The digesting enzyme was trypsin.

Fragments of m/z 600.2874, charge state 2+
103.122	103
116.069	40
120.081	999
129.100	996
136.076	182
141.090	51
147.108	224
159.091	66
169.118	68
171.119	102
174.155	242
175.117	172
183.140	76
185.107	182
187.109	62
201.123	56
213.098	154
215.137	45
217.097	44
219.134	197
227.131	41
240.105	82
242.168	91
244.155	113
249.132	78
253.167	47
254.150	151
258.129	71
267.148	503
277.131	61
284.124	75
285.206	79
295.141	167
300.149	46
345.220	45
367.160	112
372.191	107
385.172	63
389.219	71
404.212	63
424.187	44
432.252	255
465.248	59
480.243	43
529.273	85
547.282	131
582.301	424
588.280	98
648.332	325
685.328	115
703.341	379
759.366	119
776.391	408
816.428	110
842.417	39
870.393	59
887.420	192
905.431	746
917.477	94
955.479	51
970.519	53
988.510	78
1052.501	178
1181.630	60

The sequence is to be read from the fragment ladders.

The precursor has m/z 600.2874 and charge 2+, which gives a neutral mass of 1198.560 Da.

Starting from water plus a proton (19.018), the y series reads from the C-terminus:
y1 175.117: +156.099 = R
y3 345.220: +170.103 = maybe A + V, or G + L/I; order not shown
y4 432.252: +87.032 = S
y5 547.282: +115.030 = D
y6 648.332: +101.050 = T
y7 776.391: +128.059 = Q
y8 905.431: +129.040 = E
y9 1052.501: +147.070 = F
Delta mass, final y ion to intact peptide (MH+): 147.07 = F

b ions, from the N-terminus, starting at a proton (1.007):
b2 295.141: +294.134 = a gap consistent with F + F
b3 424.187: +129.046 = E

Partial sequence: FFEQTDS[170.103]R.

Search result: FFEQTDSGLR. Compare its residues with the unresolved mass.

GL accounts for the 170.103 gap (calc. 170.106).
Calculated mass 1198.562 Da; observed 1198.560 Da.

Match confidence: 99%
Annotation: 120.081: imm F, 905.431: y8, 267.148: a2, 776.391: y7, 648.332: y6, 432.252: y4, 887.420: y8-H2O, 1052.501: y9, 175.117: y1, 295.141: b2, 547.282: y5, 759.366: y7-NH3, 529.273: y5-H2O, 277.131: b2-H2O, 345.220: y3, 424.187: b3